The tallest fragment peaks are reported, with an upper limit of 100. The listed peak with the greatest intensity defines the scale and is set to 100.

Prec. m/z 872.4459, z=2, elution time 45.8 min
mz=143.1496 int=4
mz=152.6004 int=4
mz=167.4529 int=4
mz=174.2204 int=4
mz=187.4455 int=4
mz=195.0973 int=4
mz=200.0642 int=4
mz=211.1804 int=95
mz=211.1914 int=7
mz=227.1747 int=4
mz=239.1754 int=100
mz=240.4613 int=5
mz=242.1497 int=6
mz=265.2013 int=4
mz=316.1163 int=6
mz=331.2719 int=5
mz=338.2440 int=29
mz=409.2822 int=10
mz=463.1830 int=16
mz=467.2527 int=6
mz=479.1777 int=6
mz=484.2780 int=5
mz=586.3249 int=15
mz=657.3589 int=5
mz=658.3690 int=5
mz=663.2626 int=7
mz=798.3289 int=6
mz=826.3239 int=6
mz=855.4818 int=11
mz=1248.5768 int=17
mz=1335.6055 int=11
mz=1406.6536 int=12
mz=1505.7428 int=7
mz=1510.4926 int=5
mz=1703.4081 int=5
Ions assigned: {"586.3249": "y4", "657.3589": "y5 +A", "1248.5768": "y10", "1335.6055": "y11 +S", "1406.6536": "y12 +A", "239.1754": "b2 +(+26)-VL", "338.2440": "b3 +V", "409.2822": "b4 +A", "211.1804": "a2", "316.1163": "DEA internal", "463.1830": "PSYD internal", "479.1777": "YDEA internal", "663.2626": "PSYDEA internal"}
Top candidate: (+26)-VLVASPSYDEAYLYK
How sure: low
Not ruled out: none

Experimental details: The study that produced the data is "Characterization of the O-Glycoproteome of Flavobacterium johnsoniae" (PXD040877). The biological source of the sample is Flavobacterium johnsoniae UW101. Experimental condition: strain: UW101; extract: SDS-PAGE gel bands, trypsin digest. The protease here was trypsin. Which instrument? Orbitrap Fusion Lumos.